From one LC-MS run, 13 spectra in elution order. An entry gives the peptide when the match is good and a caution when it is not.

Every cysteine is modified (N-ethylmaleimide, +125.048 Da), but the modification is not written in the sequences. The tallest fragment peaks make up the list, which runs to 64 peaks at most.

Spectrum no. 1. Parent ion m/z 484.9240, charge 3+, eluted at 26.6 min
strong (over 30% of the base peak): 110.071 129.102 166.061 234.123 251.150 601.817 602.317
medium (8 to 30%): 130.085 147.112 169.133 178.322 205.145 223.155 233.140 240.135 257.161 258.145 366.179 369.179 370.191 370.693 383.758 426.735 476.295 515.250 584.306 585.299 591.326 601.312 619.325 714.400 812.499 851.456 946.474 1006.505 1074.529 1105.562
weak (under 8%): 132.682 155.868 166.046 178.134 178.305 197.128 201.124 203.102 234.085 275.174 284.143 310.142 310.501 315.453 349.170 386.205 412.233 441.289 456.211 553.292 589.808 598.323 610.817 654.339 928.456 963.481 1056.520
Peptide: IHPVGD(-18.01)LHPTEQK (prob. 85%)
Annotation:
110.071 immonium H
129.102 y1-H2O
130.085 y1-NH3
147.112 y1
169.133 PV-CO internal
197.128 PV internal
223.155 a2
233.140 b2-H2O
251.150 b2
257.161 y2-H2O
258.145 y2-NH3
275.174 y2
370.191 y6^2
386.205 y3-H2O
426.735 y7^2
456.211 PTEQ internal
553.292 y10^2
584.306 y5-H2O
585.299 y5-NH3
589.808 b11^2
601.312 b6
601.817 y11^2
602.317 y5
714.400 b7
851.456 b8
1006.505 y9
1105.562 y10

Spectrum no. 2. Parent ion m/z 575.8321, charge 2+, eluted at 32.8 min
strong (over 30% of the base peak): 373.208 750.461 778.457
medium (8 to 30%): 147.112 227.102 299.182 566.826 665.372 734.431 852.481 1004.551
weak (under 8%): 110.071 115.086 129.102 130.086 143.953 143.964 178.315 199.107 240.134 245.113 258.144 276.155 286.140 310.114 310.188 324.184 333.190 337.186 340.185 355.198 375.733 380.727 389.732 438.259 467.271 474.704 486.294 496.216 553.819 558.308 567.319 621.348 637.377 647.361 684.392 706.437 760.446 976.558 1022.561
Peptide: AARPAPTLPEK (prob. 99%)
Annotation:
115.086 a2
129.102 y1-H2O
130.086 y1-NH3
147.112 y1
199.107 PT internal
227.102 PE internal
258.144 y2-H2O
276.155 y2
299.182 b3
324.184 b7-H2O^2
333.190 b7^2
340.185 LPE internal
355.198 y3-H2O
373.208 y3
380.727 b8-H2O^2
389.732 b8^2
438.259 b9^2
467.271 b5
486.294 y4
566.826 parent-H2O^2
567.319 parent-NH3^2
637.377 a7
647.361 b7-H2O
665.372 b7
684.392 y6
750.461 a8
760.446 b8-H2O
778.457 b8
852.481 y8
976.558 a10
1004.551 b10

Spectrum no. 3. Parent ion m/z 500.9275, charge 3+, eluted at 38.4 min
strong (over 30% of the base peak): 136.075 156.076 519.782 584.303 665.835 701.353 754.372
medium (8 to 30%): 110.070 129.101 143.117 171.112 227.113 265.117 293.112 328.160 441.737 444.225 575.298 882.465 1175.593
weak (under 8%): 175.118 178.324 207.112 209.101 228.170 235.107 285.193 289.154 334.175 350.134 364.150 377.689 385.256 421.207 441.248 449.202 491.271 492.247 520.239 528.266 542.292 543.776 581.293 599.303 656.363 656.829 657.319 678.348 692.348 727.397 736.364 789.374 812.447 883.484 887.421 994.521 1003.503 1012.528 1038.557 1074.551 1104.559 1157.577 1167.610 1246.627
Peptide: VAYEGVKPDTITAH (prob. 99%)
Annotation:
110.070 immonium H
136.075 immonium Y
143.117 a2
156.076 y1
171.112 b2
207.112 AY-CO internal
209.101 y2-H2O
227.113 y2
228.170 VK internal
235.107 AY internal
265.117 YE-CO internal
285.193 GVK internal
293.112 YE internal
328.160 y3
334.175 b3
350.134 YEG internal
364.150 AYE internal
377.689 y7^2
441.248 y4
441.737 y8^2
444.225 y12^3
449.202 YEGV internal
491.271 y9^2
492.247 a5
519.782 y10^2
520.239 b5
528.266 PDTIT internal
542.292 y5
575.298 y11-H2O^2
584.303 y11^2
599.303 PDTITA internal
656.829 y12-H2O^2
657.319 y6
665.835 y12^2
692.348 y13-H2O^2
701.353 y13^2
736.364 y7-H2O
754.372 y7
882.465 y8
1038.557 y10

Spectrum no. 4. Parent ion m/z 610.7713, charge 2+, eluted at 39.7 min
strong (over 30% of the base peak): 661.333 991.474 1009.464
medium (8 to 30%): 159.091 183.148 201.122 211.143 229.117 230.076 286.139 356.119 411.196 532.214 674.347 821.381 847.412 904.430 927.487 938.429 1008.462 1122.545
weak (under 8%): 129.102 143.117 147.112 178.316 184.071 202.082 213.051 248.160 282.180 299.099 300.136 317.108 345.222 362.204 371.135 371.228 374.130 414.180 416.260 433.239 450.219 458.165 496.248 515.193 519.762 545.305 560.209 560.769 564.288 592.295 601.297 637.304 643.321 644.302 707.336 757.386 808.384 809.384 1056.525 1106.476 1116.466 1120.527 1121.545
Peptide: NDSGWPMANTK (prob. 99%)
Annotation:
129.102 y1-H2O
147.112 y1
159.091 immonium W
202.082 a2
213.051 b2-NH3
230.076 b2
248.160 y2
299.099 b3-H2O
300.136 PMA internal
317.108 b3
356.119 b4-H2O
362.204 y3
374.130 b4
414.180 PMAN internal
433.239 y4
532.214 a5
560.209 b5
643.321 y6-H2O
644.302 y6-NH3
661.333 y6
847.412 y7
904.430 y8

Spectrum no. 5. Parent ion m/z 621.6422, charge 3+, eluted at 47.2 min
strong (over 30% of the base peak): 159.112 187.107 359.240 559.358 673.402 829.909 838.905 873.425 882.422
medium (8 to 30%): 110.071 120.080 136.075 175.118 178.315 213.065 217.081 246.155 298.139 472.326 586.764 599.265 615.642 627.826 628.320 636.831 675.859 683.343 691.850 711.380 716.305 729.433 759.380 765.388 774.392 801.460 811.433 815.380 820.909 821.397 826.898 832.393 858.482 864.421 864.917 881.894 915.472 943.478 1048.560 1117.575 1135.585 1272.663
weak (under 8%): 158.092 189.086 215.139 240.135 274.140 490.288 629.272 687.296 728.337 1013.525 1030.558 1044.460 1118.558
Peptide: VSEFQHSW(+3.99)GQNSIIAR (prob. 90%)
Annotation:
110.071 immonium H
120.080 immonium F
158.092 y1-NH3
159.112 a2
175.118 y1
187.107 b2
189.086 SE-CO internal
217.081 SE internal
246.155 y2
298.139 b3-H2O
359.240 y3
472.326 y4
559.358 y5
586.764 b10-H2O^2
615.642 parent-H2O^3
627.826 y11-H2O^2
628.320 y11-NH3^2
636.831 y11^2
673.402 y6
687.296 b12-H2O^2
691.850 y12-H2O^2
728.337 b6
765.388 y13-H2O^2
774.392 y13^2
801.460 y7
815.380 b7
829.909 y14-H2O^2
838.905 y14^2
858.482 y8
873.425 y15-H2O^2
882.422 y15^2
1030.558 y9-H2O
1044.460 b9-H2O
1048.560 y9
1117.575 y10-H2O
1118.558 y10-NH3
1135.585 y10
1272.663 y11

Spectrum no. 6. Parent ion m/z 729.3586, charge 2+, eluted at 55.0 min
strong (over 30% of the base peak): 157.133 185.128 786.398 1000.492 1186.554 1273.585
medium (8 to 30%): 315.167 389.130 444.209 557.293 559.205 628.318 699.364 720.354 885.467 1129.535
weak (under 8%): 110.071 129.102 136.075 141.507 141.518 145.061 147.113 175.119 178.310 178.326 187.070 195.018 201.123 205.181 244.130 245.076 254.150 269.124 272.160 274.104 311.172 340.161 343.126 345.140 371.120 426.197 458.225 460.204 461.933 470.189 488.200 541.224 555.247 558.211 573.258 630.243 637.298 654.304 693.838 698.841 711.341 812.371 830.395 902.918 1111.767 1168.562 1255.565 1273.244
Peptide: ALSGEDVSAALEAN(-17.03)K (prob. 75%)
Annotation:
129.102 y1-H2O
145.061 SG internal
147.113 y1
157.133 a2
185.128 b2
187.070 GE internal
201.123 LS internal
244.130 y2
245.076 ED internal
254.150 b3-H2O
272.160 b3
274.104 SGE internal
311.172 b4-H2O
315.167 y3
389.130 SGED internal
426.197 y4-H2O
444.209 y4
458.225 b5
555.247 b6-H2O
557.293 y5
573.258 b6
637.298 y13^2
654.304 b7-H2O
693.838 y14^2
699.364 y7
720.354 parent-H2O^2
786.398 y8
812.371 b9-H2O
830.395 b9
885.467 y9
1000.492 y10
1129.535 y11
1168.562 y12-H2O
1186.554 y12
1255.565 y13-H2O
1273.585 y13

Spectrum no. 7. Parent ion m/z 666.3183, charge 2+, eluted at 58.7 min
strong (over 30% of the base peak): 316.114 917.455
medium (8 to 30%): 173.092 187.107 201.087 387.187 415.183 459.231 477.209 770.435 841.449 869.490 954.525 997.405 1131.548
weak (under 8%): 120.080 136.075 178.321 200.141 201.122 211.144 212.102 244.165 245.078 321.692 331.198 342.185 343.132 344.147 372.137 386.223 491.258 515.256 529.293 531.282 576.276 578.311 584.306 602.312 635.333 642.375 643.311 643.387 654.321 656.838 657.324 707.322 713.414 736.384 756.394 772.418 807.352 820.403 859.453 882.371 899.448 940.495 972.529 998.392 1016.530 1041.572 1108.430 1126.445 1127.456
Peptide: AEDVPLMVHGTY (prob. 99%)
Annotation:
136.075 immonium Y
173.092 a2
201.087 b2
211.144 PL internal
245.078 ED internal
316.114 b3
342.185 PLM internal
344.147 EDV internal
387.187 a4
415.183 b4
459.231 y8^2
477.209 y4
576.276 y5
578.311 PLMVH internal
635.333 PLMVHG internal
707.322 y6
820.403 y7
899.448 y8-H2O
917.455 y8
1016.530 y9
1131.548 y10

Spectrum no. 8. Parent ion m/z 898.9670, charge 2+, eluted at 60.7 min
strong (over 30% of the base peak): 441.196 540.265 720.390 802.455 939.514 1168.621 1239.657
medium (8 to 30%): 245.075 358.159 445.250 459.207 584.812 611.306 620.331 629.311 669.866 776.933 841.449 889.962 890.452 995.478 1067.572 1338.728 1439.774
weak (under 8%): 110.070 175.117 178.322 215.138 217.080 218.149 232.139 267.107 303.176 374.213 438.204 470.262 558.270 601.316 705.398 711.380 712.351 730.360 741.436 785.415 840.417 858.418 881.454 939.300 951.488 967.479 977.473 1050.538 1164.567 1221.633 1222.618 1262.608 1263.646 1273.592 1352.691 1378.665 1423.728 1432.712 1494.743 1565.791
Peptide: DEITVATQHPFLAAAGR (prob. 99%)
Annotation:
110.070 immonium H
175.117 y1
215.138 IT internal
217.080 a2
232.139 y2
245.075 b2
303.176 y3
358.159 b3
374.213 y4
441.196 b4-H2O
445.250 y5
459.207 b4
470.262 y9^2
540.265 b5-H2O
558.270 b5
584.812 y11^2
601.316 a6
611.306 b6-H2O
620.331 y12^2
629.311 b6
669.866 y13^2
705.398 y7
711.380 y14-H2O^2
720.390 y14^2
730.360 b7
776.933 y15^2
802.455 y8
840.417 b8-H2O
841.449 y16^2
858.418 b8
889.962 parent-H2O^2
890.452 parent-NH3^2
939.514 y9
967.479 a9
977.473 b9-H2O
995.478 b9
1050.538 y10-NH3
1067.572 y10
1168.621 y11
1221.633 y12-H2O
1222.618 y12-NH3
1239.657 y12
1338.728 y13
1352.691 b12
1423.728 b13
1439.774 y14
1494.743 b14
1565.791 b15

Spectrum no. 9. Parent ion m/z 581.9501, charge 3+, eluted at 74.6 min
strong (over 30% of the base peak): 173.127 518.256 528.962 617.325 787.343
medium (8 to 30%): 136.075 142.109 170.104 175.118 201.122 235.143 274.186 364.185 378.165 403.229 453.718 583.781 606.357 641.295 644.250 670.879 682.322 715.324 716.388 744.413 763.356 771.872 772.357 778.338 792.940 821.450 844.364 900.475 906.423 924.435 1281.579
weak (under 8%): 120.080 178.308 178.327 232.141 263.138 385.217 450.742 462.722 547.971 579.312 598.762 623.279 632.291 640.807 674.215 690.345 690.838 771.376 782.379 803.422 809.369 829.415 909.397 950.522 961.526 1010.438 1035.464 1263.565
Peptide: SIYVDLEPSVVDEVR, carrying an aluminium ion in place of three protons (+23.958 Da) at an undetermined site (prob. 90%)
Annotation:
136.075 immonium Y
173.127 a2
175.118 y1
201.122 b2
235.143 YV-CO internal
263.138 YV internal
274.186 y2
364.185 b3
378.165 YVD internal
385.217 y3-H2O
403.229 y3
450.742 y8^2
518.256 y4
583.781 y10^2
617.325 y5
632.291 y11-H2O^2
641.295 y11^2
682.322 y12-NH3^2
690.838 y12^2
716.388 y6
763.356 y13-H2O^2
772.357 y13^2
803.422 y7
844.364 b7
900.475 y8
1010.438 b9-H2O
1035.464 y9-H2O
1263.565 y11-H2O
1281.579 y11

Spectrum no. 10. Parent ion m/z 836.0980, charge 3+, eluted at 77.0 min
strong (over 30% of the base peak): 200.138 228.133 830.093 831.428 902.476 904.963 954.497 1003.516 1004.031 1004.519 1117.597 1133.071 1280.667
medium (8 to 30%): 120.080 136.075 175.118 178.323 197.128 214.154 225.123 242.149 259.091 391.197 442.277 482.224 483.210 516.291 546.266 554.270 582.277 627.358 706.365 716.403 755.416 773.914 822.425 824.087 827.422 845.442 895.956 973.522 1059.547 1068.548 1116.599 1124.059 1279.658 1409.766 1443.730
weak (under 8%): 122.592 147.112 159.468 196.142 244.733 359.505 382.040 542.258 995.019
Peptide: QLEEVVFDHLH(+15.99)AVAFQGQPLGR (prob. 40%); or QLEEVVFDH(+15.99)LHAVAFQGQPLGR (prob. 30%)
Same sequence; the site is what is uncertain.
Annotation for the first candidate:
120.080 immonium F
175.118 y1
214.154 a2
225.123 b2-NH3
242.149 b2
259.091 EE internal
442.277 y4
482.224 b4-H2O
483.210 b4-NH3
582.277 b5-NH3
627.358 y6
755.416 y7
773.914 y14^2
822.425 y15-H2O^2
827.422 b7-H2O
830.093 parent-H2O^3
831.428 y15^2
845.442 b7
895.956 y16-H2O^2
902.476 y8
904.963 y16^2
954.497 y17^2
973.522 y9
995.019 y18-H2O^2
1004.031 y18^2
1059.547 y19-H2O^2
1068.548 y19^2
1124.059 y20-H2O^2
1133.071 y20^2
1279.658 y12-NH3
1409.766 y13

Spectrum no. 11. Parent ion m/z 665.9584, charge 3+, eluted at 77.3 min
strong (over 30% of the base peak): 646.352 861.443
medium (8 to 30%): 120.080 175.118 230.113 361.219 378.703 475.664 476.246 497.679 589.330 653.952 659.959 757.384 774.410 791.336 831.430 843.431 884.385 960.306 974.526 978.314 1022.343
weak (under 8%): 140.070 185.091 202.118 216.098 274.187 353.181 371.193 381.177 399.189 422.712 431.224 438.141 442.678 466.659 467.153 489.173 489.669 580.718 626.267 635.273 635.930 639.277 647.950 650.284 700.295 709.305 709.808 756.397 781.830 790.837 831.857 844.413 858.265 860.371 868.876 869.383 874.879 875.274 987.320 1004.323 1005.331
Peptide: QTSVYDQFLSQGLDSVR + an iron(III) ion in place of three protons (+52.911 Da) (site open) (prob. 90%)
Annotation:
120.080 immonium F
175.118 y1
202.118 a2
216.098 SQ internal
230.113 b2
274.187 y2
361.219 y3
378.703 y7-H2O^2
399.189 b4-NH3
422.712 y8-NH3^2
431.224 y8^2
476.246 y4
589.330 y5
646.352 y6
659.959 parent-H2O^3
700.295 y12-H2O^2
709.305 y12^2
709.808 y12^2+i
756.397 y7-H2O
757.384 y7-NH3
774.410 y7
781.830 y13-H2O^2
790.837 y13^2
831.857 y14-NH3^2
843.431 y8-H2O
844.413 y8-NH3
861.443 y8
874.879 y15-H2O^2
875.274 b7
974.526 y9
1004.323 b8-H2O
1005.331 b8-H2O+i
1022.343 b8

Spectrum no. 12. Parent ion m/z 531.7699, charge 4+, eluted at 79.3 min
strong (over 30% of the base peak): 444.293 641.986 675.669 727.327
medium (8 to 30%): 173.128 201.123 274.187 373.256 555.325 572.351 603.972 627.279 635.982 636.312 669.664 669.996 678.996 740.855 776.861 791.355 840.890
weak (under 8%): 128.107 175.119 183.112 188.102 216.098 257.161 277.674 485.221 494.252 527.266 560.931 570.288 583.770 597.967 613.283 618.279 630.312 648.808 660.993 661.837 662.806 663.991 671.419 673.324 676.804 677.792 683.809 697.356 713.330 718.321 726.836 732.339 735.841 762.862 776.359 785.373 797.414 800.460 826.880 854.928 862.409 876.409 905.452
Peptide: none found

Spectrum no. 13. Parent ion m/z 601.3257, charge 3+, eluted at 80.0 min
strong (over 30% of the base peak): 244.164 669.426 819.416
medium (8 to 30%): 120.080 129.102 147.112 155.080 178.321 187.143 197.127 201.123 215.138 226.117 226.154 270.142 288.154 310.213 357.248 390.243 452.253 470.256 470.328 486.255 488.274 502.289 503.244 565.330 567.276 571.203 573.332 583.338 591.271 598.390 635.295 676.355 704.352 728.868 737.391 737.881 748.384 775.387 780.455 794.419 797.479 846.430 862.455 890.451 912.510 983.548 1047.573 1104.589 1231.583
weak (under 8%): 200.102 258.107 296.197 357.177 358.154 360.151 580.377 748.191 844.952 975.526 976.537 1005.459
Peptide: LTLPADLAADQAQILPK and an aluminium ion in place of three protons (+23.958 Da), position not fixed by the fragments (prob. 90%)
Annotation:
129.102 y1-H2O
147.112 y1
187.143 a2
197.127 b2-H2O
200.102 QA internal
215.138 b2
226.154 y2-H2O
244.164 y2
258.107 AAD internal
310.213 b3-H2O
357.248 y3
470.328 y4
598.390 y5
635.295 b6
669.426 y6
728.868 y14-H2O^2
737.881 y14^2
748.384 b7
780.455 y7-NH3
794.419 y15^2
797.479 y7
819.416 b8
862.455 a9
890.451 b9
912.510 y8
983.548 y9

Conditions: The study's record names Yarrowia lipolytica and Rhodotorula toruloides. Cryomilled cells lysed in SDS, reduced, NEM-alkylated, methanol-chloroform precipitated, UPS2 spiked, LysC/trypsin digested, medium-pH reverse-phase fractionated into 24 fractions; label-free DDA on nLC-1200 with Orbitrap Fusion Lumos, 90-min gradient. The sample: strain: IFO0880; material: cells; method: label-free data-dependent acquisition, Orbitrap Fusion Lumos. The proteins were cleaved with trypsin. How were the ions fragmented? By HCD.